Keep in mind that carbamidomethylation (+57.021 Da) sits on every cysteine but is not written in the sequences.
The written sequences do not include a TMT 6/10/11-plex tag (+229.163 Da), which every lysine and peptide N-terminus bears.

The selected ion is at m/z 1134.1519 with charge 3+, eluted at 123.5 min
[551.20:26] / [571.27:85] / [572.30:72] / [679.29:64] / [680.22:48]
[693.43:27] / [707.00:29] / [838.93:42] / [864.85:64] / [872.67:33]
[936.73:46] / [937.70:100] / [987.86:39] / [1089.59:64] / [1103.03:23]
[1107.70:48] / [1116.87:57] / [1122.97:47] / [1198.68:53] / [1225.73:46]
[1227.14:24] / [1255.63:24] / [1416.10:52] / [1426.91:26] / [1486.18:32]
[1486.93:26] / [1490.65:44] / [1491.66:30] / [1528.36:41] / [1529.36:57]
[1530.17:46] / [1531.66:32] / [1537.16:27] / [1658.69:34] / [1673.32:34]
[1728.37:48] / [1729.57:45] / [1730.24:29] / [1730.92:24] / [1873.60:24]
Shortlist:
1) LLDPPECGNGFVEAGEECDCGSVQECSR, probability 90%
Modified residues: only the fixed ones
Molecular formula: C134[13C]4H215N38[15N]O53S4
Calculated mass: 3399.4315 Da
Precursor mass error: +0.7 ppm
Share of listed intensity explained: 26%
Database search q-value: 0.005
Stretches of unproven order: L2-D3, P4-N9, G10-V12, G15-E16, E17-V23, E25-R28
Explained peaks: 551.20 y4; 679.29 y5; 1486.18 y12; 872.67 y15++; 936.73 y16++; 1529.36 y27++; 571.27 b3; 1225.73 b9; 864.85 b14++

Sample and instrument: The study's record names Homo sapiens and Mus musculus. Recorded for this sample: material: hippocampus; tmt channels: Ubqln2 knockout and wild type littermates mixed; method: TMT10-plex SPS-MS3, Orbitrap Fusion; fraction: 8. Protease for the digest: trypsin. Spectra were acquired by CID fragmentation. Fragment masses are of low resolution, good to about 0.5 m/z.